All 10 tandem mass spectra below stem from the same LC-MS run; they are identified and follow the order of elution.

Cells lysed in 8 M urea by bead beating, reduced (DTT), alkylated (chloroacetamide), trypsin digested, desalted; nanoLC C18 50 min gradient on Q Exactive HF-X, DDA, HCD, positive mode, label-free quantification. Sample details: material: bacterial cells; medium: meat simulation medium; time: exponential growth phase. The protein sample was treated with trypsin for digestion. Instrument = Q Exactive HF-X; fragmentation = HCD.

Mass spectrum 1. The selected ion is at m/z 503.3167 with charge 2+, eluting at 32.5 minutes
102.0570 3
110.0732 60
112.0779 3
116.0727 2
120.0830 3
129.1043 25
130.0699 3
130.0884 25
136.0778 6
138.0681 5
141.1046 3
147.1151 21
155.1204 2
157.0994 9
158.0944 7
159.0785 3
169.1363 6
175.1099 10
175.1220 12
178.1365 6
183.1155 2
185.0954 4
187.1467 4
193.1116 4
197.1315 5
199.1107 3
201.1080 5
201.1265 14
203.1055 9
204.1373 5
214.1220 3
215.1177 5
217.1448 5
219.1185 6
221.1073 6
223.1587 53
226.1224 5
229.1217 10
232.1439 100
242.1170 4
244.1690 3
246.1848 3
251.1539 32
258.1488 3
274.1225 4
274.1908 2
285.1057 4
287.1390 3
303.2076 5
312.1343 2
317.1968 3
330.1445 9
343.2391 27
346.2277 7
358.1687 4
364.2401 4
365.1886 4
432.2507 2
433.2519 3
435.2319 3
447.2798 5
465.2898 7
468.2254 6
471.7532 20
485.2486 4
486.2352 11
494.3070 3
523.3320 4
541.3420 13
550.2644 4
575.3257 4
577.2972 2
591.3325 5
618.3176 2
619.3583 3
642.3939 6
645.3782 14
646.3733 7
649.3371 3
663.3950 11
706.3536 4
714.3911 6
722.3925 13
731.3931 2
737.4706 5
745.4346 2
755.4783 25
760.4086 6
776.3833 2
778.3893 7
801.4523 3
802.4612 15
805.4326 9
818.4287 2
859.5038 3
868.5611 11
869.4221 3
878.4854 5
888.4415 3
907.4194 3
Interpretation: HILTPTPVK - 0.99
Elemental formula: C47H80N12O12; Bonds covered: 7 of 8; Order not shown by the fragments: P5-T6
Annotation: 110.0732 (imm H), 129.1043 (y1-H2O), 130.0884 (y1-NH3), 147.1151 (y1), 223.1587 (a2), 246.1848 (y2), 251.1539 (b2), 343.2391 (y3), 346.2277 (b3-H2O), 364.2401 (b3), 447.2798 (b4-H2O), 465.2898 (b4), 494.3070 (precursor-H2O++), 523.3320 (y5-H2O), 541.3420 (y5), 642.3939 (y6), 645.3782 (b6-H2O), 663.3950 (b6), 737.4706 (y7-H2O), 755.4783 (y7), 868.5611 (y8)

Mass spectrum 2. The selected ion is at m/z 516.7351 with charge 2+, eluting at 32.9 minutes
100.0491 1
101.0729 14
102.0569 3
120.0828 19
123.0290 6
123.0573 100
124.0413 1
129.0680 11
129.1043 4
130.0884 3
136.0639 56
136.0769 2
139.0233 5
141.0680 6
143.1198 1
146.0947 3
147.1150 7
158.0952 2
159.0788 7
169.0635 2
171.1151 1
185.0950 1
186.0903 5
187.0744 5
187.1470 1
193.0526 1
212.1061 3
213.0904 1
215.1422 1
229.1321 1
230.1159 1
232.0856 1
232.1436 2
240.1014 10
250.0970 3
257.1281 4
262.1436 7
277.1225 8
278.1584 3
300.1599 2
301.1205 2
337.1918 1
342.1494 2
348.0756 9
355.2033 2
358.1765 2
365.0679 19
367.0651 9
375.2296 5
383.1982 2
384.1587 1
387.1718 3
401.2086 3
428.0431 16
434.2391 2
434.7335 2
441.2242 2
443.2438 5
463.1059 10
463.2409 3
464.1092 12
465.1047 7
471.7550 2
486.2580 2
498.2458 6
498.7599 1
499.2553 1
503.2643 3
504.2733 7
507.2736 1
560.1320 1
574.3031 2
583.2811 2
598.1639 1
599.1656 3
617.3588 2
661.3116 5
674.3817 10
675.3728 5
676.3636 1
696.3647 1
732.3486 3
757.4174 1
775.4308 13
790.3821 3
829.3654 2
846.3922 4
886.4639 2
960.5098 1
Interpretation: GENAYGYMK - 0.90
Elemental formula: C45H65N11O15S; Bonds covered: 7 of 8; Order not shown by the fragments: G1-E2
Annotation: 102.0569 (imm E), 129.1043 (y1-H2O), 130.0884 (y1-NH3), 136.0769 (imm Y), 147.1150 (y1), 159.0788 (a2), 169.0635 (b2-H2O), 187.0744 (b2), 278.1584 (y2), 301.1205 (b3), 441.2242 (y3), 498.2458 (y4), 661.3116 (y5), 732.3486 (y6), 829.3654 (y7-NH3), 846.3922 (y7)
Looks chimeric with: AGQTGIEIDK (2+), giving 129.0680 (b2), 257.1281 (b3), 262.1436 (y2), 358.1765 (b4), 375.2296 (y3), 504.2733 (y4), 617.3588 (y5), 674.3817 (y6), 775.4308 (y7), 960.5098 (y9)

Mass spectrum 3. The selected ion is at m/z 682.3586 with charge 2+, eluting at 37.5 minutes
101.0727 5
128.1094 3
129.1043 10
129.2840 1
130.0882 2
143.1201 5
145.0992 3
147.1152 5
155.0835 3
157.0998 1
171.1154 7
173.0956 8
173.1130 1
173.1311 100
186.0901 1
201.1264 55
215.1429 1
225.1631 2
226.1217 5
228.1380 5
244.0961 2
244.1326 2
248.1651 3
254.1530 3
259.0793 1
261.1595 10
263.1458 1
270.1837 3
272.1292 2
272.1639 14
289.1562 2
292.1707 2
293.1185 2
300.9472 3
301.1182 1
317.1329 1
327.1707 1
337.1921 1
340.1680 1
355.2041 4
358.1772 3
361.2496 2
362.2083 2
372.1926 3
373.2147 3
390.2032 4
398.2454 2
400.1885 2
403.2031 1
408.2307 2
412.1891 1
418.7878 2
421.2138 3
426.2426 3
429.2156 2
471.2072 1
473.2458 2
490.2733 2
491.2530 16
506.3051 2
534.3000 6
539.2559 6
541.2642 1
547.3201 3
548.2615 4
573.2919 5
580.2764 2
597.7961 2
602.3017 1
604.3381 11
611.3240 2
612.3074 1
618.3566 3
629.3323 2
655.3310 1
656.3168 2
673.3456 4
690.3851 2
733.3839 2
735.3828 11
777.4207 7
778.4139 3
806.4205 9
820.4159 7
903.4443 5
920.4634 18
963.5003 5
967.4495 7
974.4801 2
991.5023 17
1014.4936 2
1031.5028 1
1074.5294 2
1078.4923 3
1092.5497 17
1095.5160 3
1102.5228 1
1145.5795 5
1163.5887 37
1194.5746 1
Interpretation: TVATANAMLTENK - 0.99
Elemental formula: C56H98N16O21S; Bonds covered: 11 of 12; Order not shown by the fragments: T1-V2
Annotation: 129.1043 (y1-H2O), 130.0882 (y1-NH3), 145.0992 (int. AT-CO), 147.1152 (y1), 155.0835 (int. AT-H2O), 173.0956 (int. AT), 173.1311 (a2), 186.0901 (int. AN), 201.1264 (b2), 215.1429 (int. LT), 244.0961 (int. EN), 244.1326 (y2-NH3), 254.1530 (b3-H2O), 261.1595 (y2), 272.1639 (b3), 317.1329 (int. NAM), 355.2041 (b4-H2O), 358.1772 (int. ATAN), 372.1926 (y3-H2O), 373.2147 (b4), 390.2032 (y3), 426.2426 (b5-H2O), 473.2458 (y4-H2O), 491.2530 (y4), 541.2642 (b6-NH3), 573.2919 (y11-H2O++), 604.3381 (y5), 611.3240 (b7-H2O), 612.3074 (b7-NH3), 629.3323 (b7), 673.3456 (precursor-H2O++), 735.3828 (y6), 806.4205 (y7), 903.4443 (y8-NH3), 920.4634 (y8), 974.4801 (y9-NH3), 991.5023 (y9), 1092.5497 (y10), 1145.5795 (y11-H2O), 1163.5887 (y11)
Looks chimeric with: GLVQM[Oxidation]SDAGELTK (2+), giving 171.1154 (b2), 248.1651 (y2), 270.1837 (b3), 361.2496 (y3), 398.2454 (b4), 547.3201 (y5), 618.3566 (y6), 733.3839 (y7), 820.4159 (y8), 967.4495 (y9), 1095.5160 (y10)

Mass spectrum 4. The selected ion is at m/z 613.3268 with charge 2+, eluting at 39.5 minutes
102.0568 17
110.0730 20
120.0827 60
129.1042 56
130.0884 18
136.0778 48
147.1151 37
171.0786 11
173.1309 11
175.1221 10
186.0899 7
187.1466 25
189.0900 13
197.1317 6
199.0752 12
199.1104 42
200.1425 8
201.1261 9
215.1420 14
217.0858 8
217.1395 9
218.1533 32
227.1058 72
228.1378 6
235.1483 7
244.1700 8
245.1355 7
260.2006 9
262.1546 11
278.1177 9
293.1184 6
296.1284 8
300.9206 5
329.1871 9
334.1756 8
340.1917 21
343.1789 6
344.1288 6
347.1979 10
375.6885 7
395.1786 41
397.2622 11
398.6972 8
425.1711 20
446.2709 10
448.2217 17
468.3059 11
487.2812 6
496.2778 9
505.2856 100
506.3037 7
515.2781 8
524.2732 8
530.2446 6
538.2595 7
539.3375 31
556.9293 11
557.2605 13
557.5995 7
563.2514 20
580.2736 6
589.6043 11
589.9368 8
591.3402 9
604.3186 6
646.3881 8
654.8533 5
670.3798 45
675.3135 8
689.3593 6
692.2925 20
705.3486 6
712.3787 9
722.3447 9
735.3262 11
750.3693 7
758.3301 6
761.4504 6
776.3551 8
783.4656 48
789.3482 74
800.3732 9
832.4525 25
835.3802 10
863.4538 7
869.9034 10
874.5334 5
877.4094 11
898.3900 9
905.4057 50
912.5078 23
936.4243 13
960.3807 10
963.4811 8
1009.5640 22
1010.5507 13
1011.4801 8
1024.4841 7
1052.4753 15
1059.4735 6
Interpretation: ESPELMAAHLK - 0.99
Elemental formula: C53H88N14O17S; Bonds covered: 8 of 10; Order not shown by the fragments: E1-S2
Annotation: 102.0568 (a1), 110.0730 (imm H), 129.1042 (y1-H2O), 130.0884 (y1-NH3), 147.1151 (y1), 189.0900 (a2), 199.0752 (b2-H2O), 217.0858 (b2), 260.2006 (y2), 296.1284 (b3-H2O), 340.1917 (int. PEL), 397.2622 (y3), 425.1711 (b4-H2O), 496.2778 (y9-H2O++), 505.2856 (y9++), 538.2595 (b5-H2O), 539.3375 (y5), 604.3186 (precursor-H2O++), 670.3798 (y6), 783.4656 (y7), 912.5078 (y8), 1009.5640 (y9)
Looks chimeric with: RPGGFC[Carbamidomethyl]TEFPEDGESR (3+), giving 175.1221 (y1), 262.1546 (y2), 448.2217 (y4), 515.2781 (b5), 563.2514 (y5), 675.3135 (b6), 692.2925 (y6), 789.3482 (y7), 905.4057 (b8), 936.4243 (y8), 1052.4753 (b9)

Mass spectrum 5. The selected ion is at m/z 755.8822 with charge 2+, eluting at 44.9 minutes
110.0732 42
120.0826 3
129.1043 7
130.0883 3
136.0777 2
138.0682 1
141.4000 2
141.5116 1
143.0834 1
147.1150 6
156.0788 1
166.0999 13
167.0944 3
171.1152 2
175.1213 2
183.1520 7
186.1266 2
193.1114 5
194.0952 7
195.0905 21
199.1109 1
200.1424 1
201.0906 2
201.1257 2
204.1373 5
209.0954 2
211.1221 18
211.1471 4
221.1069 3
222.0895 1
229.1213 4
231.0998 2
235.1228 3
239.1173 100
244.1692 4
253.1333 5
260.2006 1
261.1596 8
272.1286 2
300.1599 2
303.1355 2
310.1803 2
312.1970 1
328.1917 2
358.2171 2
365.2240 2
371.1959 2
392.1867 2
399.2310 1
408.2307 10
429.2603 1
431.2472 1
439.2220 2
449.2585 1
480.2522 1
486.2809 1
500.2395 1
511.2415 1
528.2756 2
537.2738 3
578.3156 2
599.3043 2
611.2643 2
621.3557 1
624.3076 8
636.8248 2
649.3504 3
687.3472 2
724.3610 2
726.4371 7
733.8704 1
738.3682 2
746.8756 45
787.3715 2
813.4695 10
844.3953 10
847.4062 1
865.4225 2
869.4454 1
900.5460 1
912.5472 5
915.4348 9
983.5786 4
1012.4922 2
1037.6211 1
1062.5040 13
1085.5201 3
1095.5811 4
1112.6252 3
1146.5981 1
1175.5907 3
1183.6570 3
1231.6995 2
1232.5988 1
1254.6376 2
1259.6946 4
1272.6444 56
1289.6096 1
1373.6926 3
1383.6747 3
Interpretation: HTPIFAGYSEFGGK - 0.99
Elemental formula: C71H99N17O20; Bonds covered: 13 of 13; Order not shown by the fragments: none
Annotation: 110.0732 (imm H), 120.0826 (imm F), 129.1043 (y1-H2O), 130.0883 (y1-NH3), 136.0777 (imm Y), 147.1150 (y1), 171.1152 (int. TP-CO), 183.1520 (int. PI-CO), 186.1266 (y2-H2O), 199.1109 (int. TP), 204.1373 (y2), 211.1221 (a2), 211.1471 (int. PI), 221.1069 (b2-H2O), 239.1173 (b2), 261.1596 (y3), 312.1970 (int. TPI), 358.2171 (int. PIF), 408.2307 (y4), 431.2472 (b4-H2O), 449.2585 (b4), 486.2809 (int. PIFAG), 537.2738 (y5), 578.3156 (b5-H2O), 624.3076 (y6), 636.8248 (y12++), 649.3504 (b6-H2O), 687.3472 (y13++), 746.8756 (precursor-H2O++), 787.3715 (y7), 844.3953 (y8), 869.4454 (b8-H2O), 915.4348 (y9), 1062.5040 (y10), 1085.5201 (b10-H2O), 1175.5907 (y11), 1232.5988 (b11-H2O), 1254.6376 (y12-H2O), 1272.6444 (y12), 1289.6096 (b12-H2O), 1373.6926 (y13)

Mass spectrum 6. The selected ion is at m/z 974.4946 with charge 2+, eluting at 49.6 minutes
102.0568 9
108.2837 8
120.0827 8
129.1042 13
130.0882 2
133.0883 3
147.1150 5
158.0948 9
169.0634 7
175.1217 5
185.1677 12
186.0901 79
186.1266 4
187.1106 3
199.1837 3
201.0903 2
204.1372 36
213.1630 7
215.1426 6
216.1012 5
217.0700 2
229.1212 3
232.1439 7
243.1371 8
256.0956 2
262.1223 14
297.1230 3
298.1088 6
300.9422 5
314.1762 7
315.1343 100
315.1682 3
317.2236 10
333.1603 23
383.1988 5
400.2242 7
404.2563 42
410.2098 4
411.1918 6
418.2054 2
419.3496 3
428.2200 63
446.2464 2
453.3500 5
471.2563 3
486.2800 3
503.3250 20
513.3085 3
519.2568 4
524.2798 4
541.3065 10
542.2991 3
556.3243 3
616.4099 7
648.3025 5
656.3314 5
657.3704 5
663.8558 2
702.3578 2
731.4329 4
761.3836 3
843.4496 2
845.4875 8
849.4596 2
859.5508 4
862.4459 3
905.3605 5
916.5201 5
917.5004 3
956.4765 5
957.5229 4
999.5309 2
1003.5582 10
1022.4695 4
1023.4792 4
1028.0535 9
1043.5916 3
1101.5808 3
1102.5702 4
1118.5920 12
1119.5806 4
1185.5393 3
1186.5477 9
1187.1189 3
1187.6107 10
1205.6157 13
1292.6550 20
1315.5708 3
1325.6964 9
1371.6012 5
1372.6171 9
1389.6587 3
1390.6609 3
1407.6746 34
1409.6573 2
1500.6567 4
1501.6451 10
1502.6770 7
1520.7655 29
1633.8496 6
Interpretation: NAEIIDSSDSANDIVSIGK - 0.99
Elemental formula: C80H134N22O34; Bonds covered: 17 of 18; Order not shown by the fragments: N1-A2
Annotation: 102.0568 (imm E), 129.1042 (y1-H2O), 130.0882 (y1-NH3), 147.1150 (y1), 158.0948 (a2), 169.0634 (b2-NH3), 185.1677 (int. IV-CO), 186.0901 (b2), 186.1266 (y2-H2O), 187.1106 (y2-NH3), 201.0903 (int. AE), 204.1372 (y2), 213.1630 (int. IV), 215.1426 (int. EI-CO), 229.1212 (int. ID), 243.1371 (int. EI), 297.1230 (b3-H2O), 298.1088 (b3-NH3), 314.1762 (int. AEI), 315.1343 (b3), 317.2236 (y3), 400.2242 (a4), 404.2563 (y4), 410.2098 (b4-H2O), 411.1918 (b4-NH3), 428.2200 (b4), 503.3250 (y5), 513.3085 (a5), 524.2798 (b5-NH3), 541.3065 (b5), 616.4099 (y6), 656.3314 (b6), 731.4329 (y7), 845.4875 (y8), 916.5201 (y9), 1003.5582 (y10), 1118.5920 (y11), 1187.6107 (y12-H2O), 1205.6157 (y12), 1292.6550 (y13), 1389.6587 (y14-H2O), 1390.6609 (y14-NH3), 1407.6746 (y14), 1520.7655 (y15), 1633.8496 (y16)
Looks chimeric with: FNAIEGEYC[Carbamidomethyl]TIETADGR (2+), giving 175.1217 (y1), 232.1439 (y2), 262.1223 (b2), 333.1603 (b3), 446.2464 (b4), 519.2568 (y5), 648.3025 (y6), 1022.4695 (y9), 1185.5393 (y10), 1371.6012 (y12), 1500.6567 (y13)

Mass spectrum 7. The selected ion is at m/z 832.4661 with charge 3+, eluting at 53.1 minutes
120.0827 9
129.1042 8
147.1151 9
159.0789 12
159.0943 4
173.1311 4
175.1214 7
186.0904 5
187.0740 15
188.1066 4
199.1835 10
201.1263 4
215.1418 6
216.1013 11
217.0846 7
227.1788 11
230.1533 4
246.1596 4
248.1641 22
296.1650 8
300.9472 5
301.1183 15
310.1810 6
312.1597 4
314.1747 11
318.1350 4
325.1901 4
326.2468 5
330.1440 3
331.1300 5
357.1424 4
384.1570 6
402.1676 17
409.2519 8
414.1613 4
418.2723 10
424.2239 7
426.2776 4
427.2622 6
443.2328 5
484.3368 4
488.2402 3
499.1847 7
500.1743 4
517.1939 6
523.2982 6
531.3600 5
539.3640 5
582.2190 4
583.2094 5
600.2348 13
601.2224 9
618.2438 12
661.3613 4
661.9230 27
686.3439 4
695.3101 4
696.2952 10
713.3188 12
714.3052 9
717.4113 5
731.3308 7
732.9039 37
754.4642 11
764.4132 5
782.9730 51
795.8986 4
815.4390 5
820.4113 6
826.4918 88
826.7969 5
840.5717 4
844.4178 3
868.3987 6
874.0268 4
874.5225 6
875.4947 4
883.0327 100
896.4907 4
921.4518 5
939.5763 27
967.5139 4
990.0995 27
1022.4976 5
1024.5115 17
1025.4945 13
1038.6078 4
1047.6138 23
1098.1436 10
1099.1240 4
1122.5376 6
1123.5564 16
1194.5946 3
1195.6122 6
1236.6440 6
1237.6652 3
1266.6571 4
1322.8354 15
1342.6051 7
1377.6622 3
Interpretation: DANTDTILSGGQPATGRPVLLGITK - 0.99
Elemental formula: C107H183N31O37; Bonds covered: 15 of 24; Order not shown by the fragments: D1-A2, G11-Q12, P13-R17, P18-L20, G22-I23
Annotation: 129.1042 (y1-H2O), 147.1151 (y1), 159.0789 (a2), 186.0904 (int. AN), 187.0740 (b2), 188.1066 (int. NT-CO), 199.1835 (int. IL-CO), 201.1263 (y4-NH3++), 215.1418 (int. TI), 216.1013 (int. NT), 217.0846 (int. TD), 227.1788 (int. IL), 230.1533 (y2-H2O), 248.1641 (y2), 301.1183 (b3), 318.1350 (int. TDT), 326.2468 (int. VLL), 330.1440 (int. SGGQ), 331.1300 (int. NTD), 384.1570 (b4-H2O), 402.1676 (b4), 418.2723 (y4), 499.1847 (b5-H2O), 500.1743 (b5-NH3), 517.1939 (b5), 531.3600 (y5), 600.2348 (b6-H2O), 601.2224 (b6-NH3), 618.2438 (b6), 661.9230 (y13++), 713.3188 (b7-H2O), 714.3052 (b7-NH3), 731.3308 (b7), 754.4642 (y15++), 782.9730 (y16++), 826.4918 (y17++), 826.7969 (precursor-NH3+++), 840.5717 (y8), 844.4178 (b8), 874.0268 (y18-H2O++), 874.5225 (y18-NH3++), 883.0327 (y18++), 939.5763 (y19++), 990.0995 (y20++), 1038.6078 (y21-H2O++), 1047.6138 (y21++), 1098.1436 (y22++), 1322.8354 (y13)
Looks chimeric with: VDVIITTTGDGMTLAR (2+), giving 175.1214 (y1), 246.1596 (y2), 314.1747 (b3), 427.2622 (b4), 820.4113 (y8), 1123.5564 (y11), 1236.6440 (y12)

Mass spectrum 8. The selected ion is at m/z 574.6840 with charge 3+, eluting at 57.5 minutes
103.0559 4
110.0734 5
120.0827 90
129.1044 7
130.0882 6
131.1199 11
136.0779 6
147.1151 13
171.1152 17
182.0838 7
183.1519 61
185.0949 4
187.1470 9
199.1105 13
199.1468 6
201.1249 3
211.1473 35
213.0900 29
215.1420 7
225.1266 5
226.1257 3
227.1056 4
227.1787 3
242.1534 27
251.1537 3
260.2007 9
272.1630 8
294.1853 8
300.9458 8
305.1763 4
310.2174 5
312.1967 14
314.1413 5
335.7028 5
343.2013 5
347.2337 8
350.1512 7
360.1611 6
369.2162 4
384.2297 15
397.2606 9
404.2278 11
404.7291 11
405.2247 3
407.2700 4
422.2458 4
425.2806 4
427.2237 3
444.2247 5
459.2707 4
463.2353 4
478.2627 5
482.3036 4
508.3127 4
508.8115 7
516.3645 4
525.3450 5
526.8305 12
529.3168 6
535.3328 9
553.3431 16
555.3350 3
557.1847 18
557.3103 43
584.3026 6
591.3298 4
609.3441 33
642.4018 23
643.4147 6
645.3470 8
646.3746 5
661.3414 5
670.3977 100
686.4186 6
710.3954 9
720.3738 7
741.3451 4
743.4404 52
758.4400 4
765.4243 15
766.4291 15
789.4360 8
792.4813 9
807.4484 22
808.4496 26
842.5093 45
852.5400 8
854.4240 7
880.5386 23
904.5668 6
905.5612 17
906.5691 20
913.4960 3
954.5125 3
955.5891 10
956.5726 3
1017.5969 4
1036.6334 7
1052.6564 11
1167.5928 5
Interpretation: RAESLLPIVGLPESIK - 0.99
Elemental formula: C78H136N20O23; Bonds covered: 10 of 15; Order not shown by the fragments: R1-S4, L11-E13
Annotation: 129.1044 (y1-H2O), 130.0882 (y1-NH3), 147.1151 (y1), 260.2007 (y2), 310.2174 (int. PIV), 314.1413 (int. PES), 335.7028 (b6++), 347.2337 (y3), 384.2297 (b7++), 427.2237 (int. LPES), 444.2247 (b4), 526.8305 (y10++), 529.3168 (a5), 557.3103 (b5), 642.4018 (a6), 670.3977 (b6), 686.4186 (y6), 743.4404 (y7), 842.5093 (y8), 852.5400 (a8), 880.5386 (b8), 955.5891 (y9), 1036.6334 (b10), 1052.6564 (y10)

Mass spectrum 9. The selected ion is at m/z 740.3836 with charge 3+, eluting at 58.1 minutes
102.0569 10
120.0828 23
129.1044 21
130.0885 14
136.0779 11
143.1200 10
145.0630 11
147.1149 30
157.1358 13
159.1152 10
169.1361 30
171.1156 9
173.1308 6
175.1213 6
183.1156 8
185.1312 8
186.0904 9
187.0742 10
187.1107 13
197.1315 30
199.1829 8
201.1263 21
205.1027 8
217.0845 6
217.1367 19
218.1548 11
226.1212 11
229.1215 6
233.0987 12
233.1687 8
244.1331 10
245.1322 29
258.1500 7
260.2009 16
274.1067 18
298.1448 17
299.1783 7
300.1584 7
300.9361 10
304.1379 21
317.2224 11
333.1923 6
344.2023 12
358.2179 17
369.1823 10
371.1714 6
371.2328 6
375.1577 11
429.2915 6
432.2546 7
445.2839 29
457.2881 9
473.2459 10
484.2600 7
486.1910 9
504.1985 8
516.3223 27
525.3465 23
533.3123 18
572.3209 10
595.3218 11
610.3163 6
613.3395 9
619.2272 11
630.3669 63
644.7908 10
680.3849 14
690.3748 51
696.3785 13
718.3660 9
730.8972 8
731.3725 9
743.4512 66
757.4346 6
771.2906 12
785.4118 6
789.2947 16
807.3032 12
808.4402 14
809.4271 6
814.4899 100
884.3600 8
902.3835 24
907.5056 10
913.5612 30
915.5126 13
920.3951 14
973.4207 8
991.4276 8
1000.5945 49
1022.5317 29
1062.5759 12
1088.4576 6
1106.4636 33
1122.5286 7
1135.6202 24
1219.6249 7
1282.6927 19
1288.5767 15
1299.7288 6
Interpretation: SGETEDSTIADISVALNAGQIK - 0.99
Elemental formula: C92H155N25O38; Bonds covered: 19 of 21; Order not shown by the fragments: S1-G2, G19-Q20
Annotation: 102.0569 (imm E), 129.1044 (y1-H2O), 130.0885 (y1-NH3), 143.1200 (int. VA-CO), 145.0630 (b2), 147.1149 (y1), 157.1358 (int. IA-CO), 159.1152 (int. SV-CO), 171.1156 (int. VA), 173.1308 (int. IS-CO), 183.1156 (int. IS-H2O), 185.1312 (int. IA), 186.0904 (int. NA), 187.0742 (int. GE), 187.1107 (int. SV), 201.1263 (int. IS), 229.1215 (int. DI), 258.1500 (int. SVA), 260.2009 (y2), 274.1067 (b3), 299.1783 (int. ALN), 300.1584 (int. IAD), 371.1714 (int. NAGQ), 371.2328 (y3-NH3), 375.1577 (b4), 445.2839 (y4), 457.2881 (y9++), 486.1910 (b5-H2O), 504.1985 (b5), 516.3223 (y5), 613.3395 (y6-NH3), 619.2272 (b6), 630.3669 (y6), 743.4512 (y7), 757.4346 (y15++), 789.2947 (b8-H2O), 807.3032 (b8), 814.4899 (y8), 902.3835 (b9-H2O), 913.5612 (y9), 920.3951 (b9), 973.4207 (b10-H2O), 991.4276 (b10), 1000.5945 (y10), 1088.4576 (b11-H2O), 1106.4636 (b11), 1288.5767 (b13-H2O), 1299.7288 (y13)
Looks chimeric with: VPFLDVNVYDVAK (2+), giving 197.1315 (b2), 218.1548 (y2), 317.2224 (y3), 344.2023 (b3), 432.2546 (y4), 907.5056 (y8), 1022.5317 (y9), 1135.6202 (y10), 1282.6927 (y11)

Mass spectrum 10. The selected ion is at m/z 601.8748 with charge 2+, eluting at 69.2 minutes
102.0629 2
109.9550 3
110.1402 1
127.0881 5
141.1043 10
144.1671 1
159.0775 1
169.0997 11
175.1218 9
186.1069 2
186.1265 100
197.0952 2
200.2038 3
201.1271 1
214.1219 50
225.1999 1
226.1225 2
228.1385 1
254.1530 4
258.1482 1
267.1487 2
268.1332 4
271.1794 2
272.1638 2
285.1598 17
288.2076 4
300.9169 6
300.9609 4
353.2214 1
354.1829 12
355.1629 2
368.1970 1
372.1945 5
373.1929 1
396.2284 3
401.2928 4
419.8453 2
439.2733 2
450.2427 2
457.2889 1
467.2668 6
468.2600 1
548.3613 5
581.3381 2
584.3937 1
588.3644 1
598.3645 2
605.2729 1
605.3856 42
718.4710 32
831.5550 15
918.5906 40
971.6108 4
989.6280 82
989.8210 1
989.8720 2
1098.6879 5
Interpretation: NVASLLGFLIR - 0.99
Elemental formula: C56H95N15O14; Bonds covered: 9 of 10; Order not shown by the fragments: N1-V2
Annotation: 159.0775 (int. AS), 175.1218 (y1), 186.1265 (a2), 197.0952 (b2-NH3), 201.1271 (int. SL), 214.1219 (b2), 254.1530 (int. ASL-H2O), 258.1482 (int. VAS), 267.1487 (b3-H2O), 268.1332 (b3-NH3), 271.1794 (y2-NH3), 272.1638 (int. ASL), 285.1598 (b3), 288.2076 (y2), 354.1829 (b4-H2O), 355.1629 (b4-NH3), 372.1945 (b4), 401.2928 (y3), 467.2668 (b5-H2O), 548.3613 (y4), 581.3381 (b6-NH3), 588.3644 (y5-NH3), 598.3645 (b6), 605.3856 (y5), 718.4710 (y6), 831.5550 (y7), 918.5906 (y8), 971.6108 (y9-H2O), 989.6280 (y9)